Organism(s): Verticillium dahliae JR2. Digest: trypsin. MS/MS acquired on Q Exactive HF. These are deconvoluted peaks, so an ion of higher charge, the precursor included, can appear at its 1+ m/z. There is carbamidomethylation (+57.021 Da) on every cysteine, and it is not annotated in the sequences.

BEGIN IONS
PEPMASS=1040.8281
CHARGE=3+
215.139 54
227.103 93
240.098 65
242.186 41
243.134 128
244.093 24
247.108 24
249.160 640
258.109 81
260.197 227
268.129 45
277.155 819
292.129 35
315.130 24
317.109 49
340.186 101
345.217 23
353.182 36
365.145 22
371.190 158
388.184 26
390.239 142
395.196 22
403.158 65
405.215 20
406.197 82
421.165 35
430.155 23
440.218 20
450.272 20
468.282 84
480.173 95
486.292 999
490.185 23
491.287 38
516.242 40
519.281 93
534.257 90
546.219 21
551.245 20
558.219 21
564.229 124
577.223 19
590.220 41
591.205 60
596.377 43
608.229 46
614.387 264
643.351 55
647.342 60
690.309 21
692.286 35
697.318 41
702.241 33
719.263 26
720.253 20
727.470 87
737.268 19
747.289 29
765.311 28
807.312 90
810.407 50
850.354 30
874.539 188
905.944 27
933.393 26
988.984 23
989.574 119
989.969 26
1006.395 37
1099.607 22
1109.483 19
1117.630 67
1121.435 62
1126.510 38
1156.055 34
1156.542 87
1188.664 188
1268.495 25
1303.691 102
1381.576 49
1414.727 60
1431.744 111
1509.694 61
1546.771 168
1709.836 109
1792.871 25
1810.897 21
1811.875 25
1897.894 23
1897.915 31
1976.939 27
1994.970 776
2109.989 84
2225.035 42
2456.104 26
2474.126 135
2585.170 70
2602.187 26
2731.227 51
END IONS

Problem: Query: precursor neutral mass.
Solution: 3119.462 Da, which is the difference m/z − 1.00728 multiplied by 3.

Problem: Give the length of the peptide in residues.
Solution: A total of 26 residues.

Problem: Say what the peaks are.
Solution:
| m/z | ion |
|---|---|
| 260.197 | y2 |
| 486.292 | y4 |
| 614.387 | y5 |
| 727.470 | y6 |
| 874.539 | y7 |
| 989.574 | y8 |
| 1117.630 | y9 |
| 1188.664 | y10 |
| 1303.691 | y11 |
| 1431.744 | y12 |
| 1546.771 | y13 |
| 1709.836 | y14 |
| 1810.897 | y15 |
| 905.944 | y15^2 |
| 1897.915 | y16 |
| 1994.970 | y17 |
| 2109.989 | y18 |
| 1156.055 | y20^2 |
| 2474.126 | y21 |
| 2602.187 | y22 |
| 2731.227 | y23 |
| 277.155 | b2 |
| 390.239 | b3 |
| 519.281 | b4 |
| 647.342 | b5 |
| 810.407 | b6 |
| 1126.510 | b9 |
| 242.186 | y2-H2O |
| 468.282 | y4-H2O |
| 596.377 | y5-H2O |
| 1099.607 | y9-H2O |
| 643.351 | y11-H2O^2 |
| 1414.727 | y12-NH3 |
| 1792.871 | y15-H2O |
| 1976.939 | y17-H2O |
| 988.984 | y17-H2O^2 |
| 2456.104 | y21-H2O |
| 2585.170 | y22-NH3 |
| 1109.483 | b9-NH3 |
| 249.160 | a2 |
| 491.287 | a4 |
| 215.139 | internal IE-CO |
| 227.103 | internal PE |
| 240.098 | internal EQ-H2O |
| 243.134 | internal IE |
| 244.093 | internal DQ |
| 258.109 | internal EQ |
| 292.129 | internal QY |
| 315.130 | internal QDA |
| 317.109 | internal SND |
| 340.186 | internal PEI |
| 353.182 | internal IEQ-H2O |
| 365.145 | internal YSN |
| 371.190 | internal IEQ |
| 388.184 | internal YIE-H2O |
| 406.197 | internal YIE |
| 430.155 | internal DQDA |
| 480.173 | internal YSND |
| 534.257 | internal YIEQ |
| 564.229 | internal PSTYD |
| 692.286 | internal PSTYDQ |

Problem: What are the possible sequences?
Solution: LYIEQYSNDPSTYDQDAQDFLKPEIK (0.99)

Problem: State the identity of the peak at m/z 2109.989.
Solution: Assignment for m/z 2109.989: y18, i.e. the last 18 residues (DPSTYDQDAQDFLKPEIK), charge 1+.